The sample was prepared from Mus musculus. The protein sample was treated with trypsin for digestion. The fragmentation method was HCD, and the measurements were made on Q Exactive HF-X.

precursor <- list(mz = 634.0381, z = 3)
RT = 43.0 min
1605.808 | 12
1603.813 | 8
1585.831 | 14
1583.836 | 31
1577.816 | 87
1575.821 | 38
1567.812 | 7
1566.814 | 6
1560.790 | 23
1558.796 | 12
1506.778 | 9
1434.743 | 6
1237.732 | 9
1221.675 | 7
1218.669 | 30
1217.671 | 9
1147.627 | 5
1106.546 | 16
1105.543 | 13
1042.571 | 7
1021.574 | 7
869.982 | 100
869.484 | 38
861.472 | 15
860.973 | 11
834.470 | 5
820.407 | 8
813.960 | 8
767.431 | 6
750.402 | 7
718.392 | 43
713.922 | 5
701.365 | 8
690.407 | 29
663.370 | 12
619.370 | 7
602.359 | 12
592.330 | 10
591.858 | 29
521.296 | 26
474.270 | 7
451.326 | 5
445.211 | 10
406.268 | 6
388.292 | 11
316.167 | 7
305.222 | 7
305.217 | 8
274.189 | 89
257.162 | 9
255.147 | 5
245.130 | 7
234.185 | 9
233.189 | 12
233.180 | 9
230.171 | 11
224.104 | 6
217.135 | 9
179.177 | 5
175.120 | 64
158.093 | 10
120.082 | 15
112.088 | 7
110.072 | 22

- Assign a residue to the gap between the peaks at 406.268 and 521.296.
  A gap of 115.028 fits aspartate (D), residue mass 115.027.

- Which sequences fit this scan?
  [TMTpro]-TDAASK[TMTpro]PFAEVR (confident, 99%)

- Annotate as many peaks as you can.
  Imm-R-NH3 (112.088); Imm-F (120.082); y1-NH3 (158.093); y1 (175.120); y2-NH3 (257.162); y2 (274.189); tag ion (305.217); int. PFA (316.167); b1 (406.268); int. PFAE (445.211); y4 (474.270); b2 (521.296); b6++ (591.858); b3 (592.330); y8++ (619.370); b4 (663.370); y10++ (690.407); y6-NH3 (701.365); b8++ (713.922); y6 (718.392); b5 (750.402); b10++ (813.960); y8 (1237.732)